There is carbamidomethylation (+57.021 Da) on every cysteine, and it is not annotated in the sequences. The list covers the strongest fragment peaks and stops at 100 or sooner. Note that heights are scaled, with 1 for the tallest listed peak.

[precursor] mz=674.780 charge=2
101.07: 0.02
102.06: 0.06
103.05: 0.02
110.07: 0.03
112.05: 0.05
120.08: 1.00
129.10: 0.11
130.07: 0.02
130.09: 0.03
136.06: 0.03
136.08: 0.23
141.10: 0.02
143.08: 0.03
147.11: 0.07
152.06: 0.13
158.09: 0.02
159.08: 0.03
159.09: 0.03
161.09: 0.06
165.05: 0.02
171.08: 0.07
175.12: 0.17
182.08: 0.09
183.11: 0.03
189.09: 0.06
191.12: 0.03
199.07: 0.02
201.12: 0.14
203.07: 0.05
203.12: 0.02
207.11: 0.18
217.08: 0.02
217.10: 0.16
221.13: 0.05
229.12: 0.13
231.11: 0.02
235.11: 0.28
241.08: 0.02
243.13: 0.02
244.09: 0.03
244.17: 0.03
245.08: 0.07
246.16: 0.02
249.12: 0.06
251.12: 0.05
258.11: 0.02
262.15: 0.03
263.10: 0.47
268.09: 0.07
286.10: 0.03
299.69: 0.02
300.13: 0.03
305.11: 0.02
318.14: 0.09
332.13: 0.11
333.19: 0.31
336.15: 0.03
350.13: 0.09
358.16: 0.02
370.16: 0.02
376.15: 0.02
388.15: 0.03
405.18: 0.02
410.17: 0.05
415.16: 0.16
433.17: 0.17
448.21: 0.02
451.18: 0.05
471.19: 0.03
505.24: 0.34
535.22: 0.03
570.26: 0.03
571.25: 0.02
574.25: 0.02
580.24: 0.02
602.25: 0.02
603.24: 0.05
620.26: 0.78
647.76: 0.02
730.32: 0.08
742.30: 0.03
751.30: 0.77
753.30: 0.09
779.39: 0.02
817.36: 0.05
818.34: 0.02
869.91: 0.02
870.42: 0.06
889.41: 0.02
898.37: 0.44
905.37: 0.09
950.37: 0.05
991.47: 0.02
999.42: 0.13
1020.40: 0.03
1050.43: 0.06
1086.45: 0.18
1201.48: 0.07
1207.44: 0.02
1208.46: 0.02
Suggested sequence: FDSTFMN[Deamidated]GDSAR
How sure: near certain, 99%
Close rivals: -
Modified residues: deamidation on N7
Elemental formula: C56H81N15O22S
Intensity explained: 65%
Bond coverage: 11 of 11
Protein match: Zinc finger protein 592 (ZNF592, Q92610)
Taxon: Homo sapiens
Observed mass: 1347.545 Da
Residues the ladder does not order: none
Fragment ions:
175.12 y1
246.16 y2
333.19 y3
448.21 y4
505.24 y5
620.26 y6
751.30 y7
376.15 y7++
898.37 y8
999.42 y9
1086.45 y10
1201.48 y11
263.10 b2
350.13 b3
451.18 b4
158.09 y1-NH3
602.25 y6-H2O
603.24 y6-NH3
332.13 b3-H2O
433.17 b4-H2O
580.24 b5-H2O
235.11 a2
159.08 int. SA
161.09 int. ST-CO
171.08 int. ST-H2O
189.09 int. ST
203.07 int. DS
221.13 int. TF-CO
231.11 int. TF-H2O
249.12 int. TF
318.14 int. STF-H2O
336.15 int. STF
120.08 Imm-F

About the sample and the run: Sample origin: Homo sapiens. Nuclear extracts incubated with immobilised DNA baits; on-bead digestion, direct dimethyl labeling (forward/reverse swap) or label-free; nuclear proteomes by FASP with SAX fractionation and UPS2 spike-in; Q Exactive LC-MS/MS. The sample: material: peripheral blood mononuclear cell nuclear extract; treatment: none (nuclear proteome); extract: nuclear extract, FASP digest; method: label-free, SAX fractionation; fraction: SAX pH 3. For digestion, trypsin was used. The technique used to fragment the peptides was HCD.